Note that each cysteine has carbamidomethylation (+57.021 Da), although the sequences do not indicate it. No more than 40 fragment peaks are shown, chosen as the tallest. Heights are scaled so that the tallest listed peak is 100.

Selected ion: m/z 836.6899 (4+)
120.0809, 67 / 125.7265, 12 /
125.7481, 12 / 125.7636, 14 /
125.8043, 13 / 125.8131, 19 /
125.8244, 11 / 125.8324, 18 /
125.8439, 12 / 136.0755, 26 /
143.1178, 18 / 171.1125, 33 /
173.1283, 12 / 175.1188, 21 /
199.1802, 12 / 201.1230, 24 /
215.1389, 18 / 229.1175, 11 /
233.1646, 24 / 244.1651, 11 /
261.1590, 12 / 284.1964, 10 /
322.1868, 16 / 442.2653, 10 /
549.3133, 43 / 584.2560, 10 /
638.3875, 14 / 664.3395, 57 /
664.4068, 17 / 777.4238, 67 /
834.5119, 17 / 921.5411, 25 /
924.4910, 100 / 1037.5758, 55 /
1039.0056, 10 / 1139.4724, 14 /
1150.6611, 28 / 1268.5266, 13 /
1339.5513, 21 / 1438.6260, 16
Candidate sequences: {"VALTGLTVAEYFRDQEGQDVLLFIDNIFR with an M+1 precursor": 0.90}
Elemental formula: C153H236N38O46
Theoretical neutral mass: 3341.7296 Da
Intensity explained: 70%
Bond coverage: 11 of 28
Species: Homo sapiens
Neutral mass: 3342.730 Da (M+1 peak)
Ion assignments: 120.0809 immonium F; 136.0755 immonium Y; 143.1178 a2; 171.1125 b2; 173.1283 int. TV-CO; 175.1188 y1; 201.1230 int. TV; 215.1389 int. LT; 229.1175 int. ID; 233.1646 int. LF-CO; 261.1590 int. LF; 284.1964 b3; 322.1868 y2; 442.2653 b5; 549.3133 y4; 638.3875 b7-H2O; 664.3395 y5; 777.4238 y6; 924.4910 y7; 1037.5758 y8; 1150.6611 y9

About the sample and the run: The specimen is from Homo sapiens. Experimental condition: material: Burkitt lymphoma cells; extract: whole proteome; method: Q Exactive LC-MS/MS. Digested with trypsin. Fragmented by HCD.